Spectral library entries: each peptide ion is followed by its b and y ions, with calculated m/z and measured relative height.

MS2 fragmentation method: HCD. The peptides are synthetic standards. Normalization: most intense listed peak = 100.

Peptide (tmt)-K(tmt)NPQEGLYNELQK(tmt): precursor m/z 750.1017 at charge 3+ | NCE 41
294.218: I = 10 b(1)^2
351.239: I = 38 b(2)^2
376.276: I = 55 y(1)
399.766: I = 9 b(3)^2
463.795: I = 40 b(4)^2
504.334: I = 47 y(2)
528.316: I = 58 b(5)^2
556.827: I = 100 b(6)^2
587.428: I = 23 b(1)
613.369: I = 33 b(7)^2
617.418: I = 33 y(3)
694.901: I = 11 b(8)^2
701.471: I = 34 b(2)
746.461: I = 14 y(4)
751.922: I = 16 b(9)^2
798.524: I = 2 b(3)
816.443: I = 8 b(10)^2
860.504: I = 19 y(5)
926.582: I = 7 b(4)
1023.567: I = 12 y(6)
1055.625: I = 7 b(5)
1112.646: I = 10 b(6)
1136.651: I = 2 y(7)
1193.673: I = 5 y(8)
1225.730: I = 4 b(7)
1322.715: I = 2 y(9)
1388.794: I = 1 b(8)
1502.837: I = 2 b(9)
1547.827: I = 2 y(11)

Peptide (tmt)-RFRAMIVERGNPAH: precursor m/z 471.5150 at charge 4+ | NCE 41
156.077: I = 100 y(1)
227.114: I = 4 y(2)
324.167: I = 3 y(3)
368.562: I = 1 b(7)^3
386.271: I = 2 b(1)
411.576: I = 1 b(8)^3
446.263: I = 2 b(5)^2
463.610: I = 3 b(9)^3
482.617: I = 2 b(10)^3
502.805: I = 3 b(6)^2
520.631: I = 20 b(11)^3
552.339: I = 3 b(7)^2
552.982: I = 9 b(12)^3
576.661: I = 3 b(13)^3
616.860: I = 5 b(8)^2
723.422: I = 2 b(10)^2

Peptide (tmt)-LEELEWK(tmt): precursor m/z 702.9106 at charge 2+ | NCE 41
343.254: I = 45 b(1)
376.276: I = 57 y(1)
472.297: I = 58 b(2)
562.355: I = 71 y(2)
601.339: I = 100 b(3)
691.398: I = 31 y(3)
714.424: I = 50 b(4)
804.482: I = 19 y(4)
843.466: I = 71 b(5)
933.524: I = 12 y(5)
1029.545: I = 9 b(6)
1062.567: I = 17 y(6)

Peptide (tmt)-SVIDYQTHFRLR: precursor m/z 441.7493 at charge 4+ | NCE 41
175.119: I = 27 y(1)
288.203: I = 6 y(2)
296.190: I = 2 y(4)^2
317.202: I = 88 b(1)
364.719: I = 9 y(5)^2
415.243: I = 11 y(6)^2
416.271: I = 100 b(2)
479.272: I = 9 y(7)^2
529.355: I = 12 b(3)
560.804: I = 18 y(8)^2
591.373: I = 5 y(4)
618.318: I = 7 y(9)^2
644.382: I = 36 b(4)
728.431: I = 6 y(5)

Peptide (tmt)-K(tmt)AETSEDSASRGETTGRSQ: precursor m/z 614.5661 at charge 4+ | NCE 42
147.076: I = 9 y(1)
234.108: I = 12 y(2)
294.218: I = 15 b(1)^2
329.736: I = 8 b(2)^2
394.258: I = 30 b(3)^2
444.781: I = 13 b(4)^2
447.231: I = 10 y(4)
488.297: I = 14 b(5)^2
540.958: I = 8 b(11)^3
548.279: I = 14 y(5)
552.819: I = 20 b(6)^2
602.979: I = 6 b(13)^3
610.332: I = 100 b(7)^2
618.800: I = 50 y(12)^2
649.326: I = 23 y(6)
653.848: I = 23 b(8)^2
670.344: I = 5 b(15)^3
676.313: I = 13 y(13)^2
689.367: I = 27 b(9)^2
732.883: I = 6 b(10)^2
778.369: I = 5 y(7)
784.351: I = 5 y(15)^2
834.875: I = 9 y(16)^2
835.390: I = 40 y(8)
934.914: I = 6 y(18)^2

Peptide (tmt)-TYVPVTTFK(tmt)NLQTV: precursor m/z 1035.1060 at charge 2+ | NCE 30
331.218: I = 20 b(1)
494.281: I = 51 b(2)
593.350: I = 100 b(3)
690.402: I = 2 b(4)
738.935: I = 2 y(11)^2
748.450: I = 6 b(9)^2
788.469: I = 2 y(12)^2
789.471: I = 7 b(5)
805.471: I = 10 b(10)^2
862.013: I = 10 b(11)^2
890.518: I = 4 b(6)
926.043: I = 17 b(12)^2
931.577: I = 5 y(6)
976.567: I = 7 b(13)^2
991.566: I = 2 b(7)
1078.646: I = 3 y(7)
1138.635: I = 1 b(8)
1179.693: I = 4 y(8)
1280.741: I = 5 y(9)
1379.810: I = 1 y(10)
1476.862: I = 30 y(11)
1575.931: I = 2 y(12)
1738.994: I = 1 y(13)

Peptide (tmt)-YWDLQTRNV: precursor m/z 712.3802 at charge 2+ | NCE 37
118.086: I = 1 y(1)
232.129: I = 7 y(2)
388.230: I = 4 y(3)
393.234: I = 36 b(1)
489.278: I = 6 y(4)
579.313: I = 14 b(2)
596.819: I = 17 b(7)^2
617.337: I = 7 y(5)
694.340: I = 100 b(3)
730.421: I = 77 y(6)
807.424: I = 24 b(4)
845.448: I = 11 y(7)
935.482: I = 18 b(5)
1031.527: I = 22 y(8)
1036.530: I = 6 b(6)